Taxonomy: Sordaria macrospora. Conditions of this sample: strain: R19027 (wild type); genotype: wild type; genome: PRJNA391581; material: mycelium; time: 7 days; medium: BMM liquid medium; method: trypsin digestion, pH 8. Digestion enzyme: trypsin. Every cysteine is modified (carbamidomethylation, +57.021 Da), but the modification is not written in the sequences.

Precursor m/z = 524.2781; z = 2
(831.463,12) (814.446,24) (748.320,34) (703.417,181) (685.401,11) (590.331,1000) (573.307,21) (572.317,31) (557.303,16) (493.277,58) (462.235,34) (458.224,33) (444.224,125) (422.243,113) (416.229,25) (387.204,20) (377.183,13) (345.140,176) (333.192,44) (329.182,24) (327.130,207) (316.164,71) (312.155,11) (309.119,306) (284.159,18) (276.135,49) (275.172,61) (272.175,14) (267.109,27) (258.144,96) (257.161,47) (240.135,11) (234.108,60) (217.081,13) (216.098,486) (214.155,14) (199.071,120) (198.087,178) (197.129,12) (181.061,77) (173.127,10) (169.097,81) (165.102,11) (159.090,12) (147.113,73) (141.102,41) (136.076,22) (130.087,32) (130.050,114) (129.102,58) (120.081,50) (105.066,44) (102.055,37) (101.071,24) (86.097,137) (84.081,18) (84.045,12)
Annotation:
  84.05 imm. Q-NH3
  84.08 imm. K-NH3
  86.10 imm. L/I
  101.07 imm. Q
  102.06 a1
  120.08 imm. F
  129.10 y1-H2O
  130.05 b1
  130.09 y1-NH3
  141.10 internal-PA-CO
  147.11 y1
  169.10 internal-PA
  198.09 internal-SQ-H2O
  199.07 b2-H2O
  216.10 internal-SQ
  217.08 b2
  257.16 y2-H2O
  258.14 y2-NH3
  275.17 y2
  276.14 internal-FQ
  316.16 internal-PAF
  327.13 b3-H2O
  329.18 internal-SQI
  345.14 b3
  422.24 y3
  444.22 internal-PAFQ
  458.22 b4
  493.28 y4
  573.31 y5-NH3
  590.33 y5
  703.42 y6
  814.45 y7-NH3
Best candidate: [Acetyl]-SSQIPAFQK (confidence 0.99)
Calculated monoisotopic mass: 1046.5397 Da
Error: +1.9 ppm
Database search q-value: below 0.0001
Organism: Sordaria macrospora